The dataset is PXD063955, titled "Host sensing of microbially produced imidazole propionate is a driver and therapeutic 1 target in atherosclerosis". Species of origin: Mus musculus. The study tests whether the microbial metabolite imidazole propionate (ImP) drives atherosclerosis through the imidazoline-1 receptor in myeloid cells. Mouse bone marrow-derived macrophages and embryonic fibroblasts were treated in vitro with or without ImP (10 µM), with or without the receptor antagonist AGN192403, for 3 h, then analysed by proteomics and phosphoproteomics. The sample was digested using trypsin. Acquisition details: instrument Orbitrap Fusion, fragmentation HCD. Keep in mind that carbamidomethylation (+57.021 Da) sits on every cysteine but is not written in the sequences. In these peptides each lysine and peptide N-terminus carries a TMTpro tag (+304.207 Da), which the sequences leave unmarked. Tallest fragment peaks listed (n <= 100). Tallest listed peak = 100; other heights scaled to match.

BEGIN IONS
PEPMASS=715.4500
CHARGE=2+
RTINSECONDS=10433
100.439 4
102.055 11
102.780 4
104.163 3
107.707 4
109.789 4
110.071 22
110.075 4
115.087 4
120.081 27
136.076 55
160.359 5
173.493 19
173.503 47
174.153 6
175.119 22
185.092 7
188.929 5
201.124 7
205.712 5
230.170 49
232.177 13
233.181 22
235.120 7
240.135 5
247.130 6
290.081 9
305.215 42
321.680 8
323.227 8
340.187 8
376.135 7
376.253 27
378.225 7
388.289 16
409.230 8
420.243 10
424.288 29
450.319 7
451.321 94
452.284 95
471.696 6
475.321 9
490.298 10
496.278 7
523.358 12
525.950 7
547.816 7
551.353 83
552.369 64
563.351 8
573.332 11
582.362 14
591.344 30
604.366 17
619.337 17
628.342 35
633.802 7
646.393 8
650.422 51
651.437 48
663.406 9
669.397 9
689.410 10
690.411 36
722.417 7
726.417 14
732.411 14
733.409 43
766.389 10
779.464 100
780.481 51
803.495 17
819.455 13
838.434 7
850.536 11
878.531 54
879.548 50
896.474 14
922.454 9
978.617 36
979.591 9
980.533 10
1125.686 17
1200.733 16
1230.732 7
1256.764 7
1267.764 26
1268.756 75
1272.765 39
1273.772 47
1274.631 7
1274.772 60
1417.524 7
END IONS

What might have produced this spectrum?
FVVEVTK (high)

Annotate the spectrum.
451.321 → y1
552.369 → y2
651.437 → y3
780.481 → y4
879.548 → y5
978.617 → y6
452.284 → b1
551.353 → b2
650.422 → b3
779.464 → b4
878.531 → b5
424.288 → a1
523.358 → a2
850.536 → a5
102.055 → imm E
120.081 → imm F
305.215 → tag ion

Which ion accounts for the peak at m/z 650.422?
The m/z 650.422 peak is b3, meaning the first 3 residues (FVV), charge 1+.

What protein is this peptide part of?
Complement component 1 Q subcomponent-binding protein, mitochondrial (C1qbp, O35658), residues 165 to 171.

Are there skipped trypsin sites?
Missed sites: 0.

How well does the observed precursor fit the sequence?
Calculation gives m/z 715.4491, hence an error of +1.2 ppm.